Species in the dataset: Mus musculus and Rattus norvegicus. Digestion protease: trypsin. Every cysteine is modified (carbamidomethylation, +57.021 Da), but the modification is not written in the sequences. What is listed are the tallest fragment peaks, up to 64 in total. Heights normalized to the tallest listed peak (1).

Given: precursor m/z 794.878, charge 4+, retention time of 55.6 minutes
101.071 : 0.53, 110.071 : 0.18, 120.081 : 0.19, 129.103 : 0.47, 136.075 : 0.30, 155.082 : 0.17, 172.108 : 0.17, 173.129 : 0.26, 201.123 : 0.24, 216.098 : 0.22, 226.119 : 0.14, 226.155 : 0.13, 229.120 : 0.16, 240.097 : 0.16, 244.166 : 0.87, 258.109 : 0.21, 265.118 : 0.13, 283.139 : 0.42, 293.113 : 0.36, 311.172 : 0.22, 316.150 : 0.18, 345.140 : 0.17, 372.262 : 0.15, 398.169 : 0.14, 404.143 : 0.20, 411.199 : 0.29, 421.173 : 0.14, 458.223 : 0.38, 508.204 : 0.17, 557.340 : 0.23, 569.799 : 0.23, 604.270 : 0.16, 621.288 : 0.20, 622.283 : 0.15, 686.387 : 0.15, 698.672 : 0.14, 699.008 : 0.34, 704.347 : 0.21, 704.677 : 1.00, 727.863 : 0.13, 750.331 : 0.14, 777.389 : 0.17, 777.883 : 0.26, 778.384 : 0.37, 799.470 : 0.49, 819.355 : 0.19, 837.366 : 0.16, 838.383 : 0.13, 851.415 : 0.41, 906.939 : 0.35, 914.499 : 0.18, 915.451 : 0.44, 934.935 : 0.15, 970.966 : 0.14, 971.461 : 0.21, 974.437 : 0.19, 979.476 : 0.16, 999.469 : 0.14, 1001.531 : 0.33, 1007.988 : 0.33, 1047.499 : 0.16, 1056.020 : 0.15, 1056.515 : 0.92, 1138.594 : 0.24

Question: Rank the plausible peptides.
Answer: LSQEYESIDPGQQFTWEHSN(deam)LEANKPK
Probability: 99%
Next best: none

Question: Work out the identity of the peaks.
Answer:
ion	m/z
y2+	244.166
y3+	372.262
y5+	557.340
y6+	686.387
y7+	799.470
y8+	914.499
y9+	1001.531
y10+	1138.594
y10++	569.799
y13++	777.883
y14++	851.415
y15++	915.451
y16++	979.476
y17++	1007.988
y18++	1056.515
y18+++	704.677
b2+	201.123
b4+	458.223
b5+	621.288
b6+	750.331
b7+	837.366
y1-H2O+	129.103
y2-H2O+	226.155
y15-NH3++	906.939
y16-NH3++	970.966
y17-NH3++	999.469
y18-H2O++	1047.499
b3-H2O+	311.172
b5-NH3+	604.270
b7-H2O+	819.355
a2+	173.129
int. PG	155.082
int. SQ	216.098
int. ID	229.120
int. QE-H2O	240.097
int. QE	258.109
int. EY-CO	265.118
int. PGQ	283.139
int. EY	293.113
int. SID	316.150
int. SQE	345.140
int. DPGQ	398.169
int. PGQQ	411.199
int. QEY	421.173
int. SQEY	508.204
imm. Q	101.071
imm. H	110.071
imm. F	120.081
imm. Y	136.075
y13++ isotope	778.384
y16-NH3++ isotope	971.461

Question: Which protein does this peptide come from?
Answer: Receptor-type tyrosine-protein phosphatase S (Ptprs, B0V2N1, Mus musculus), residues 1352 to 1378; the same sequence is also encoded elsewhere (other genes: 3).

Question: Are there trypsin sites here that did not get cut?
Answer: It has none.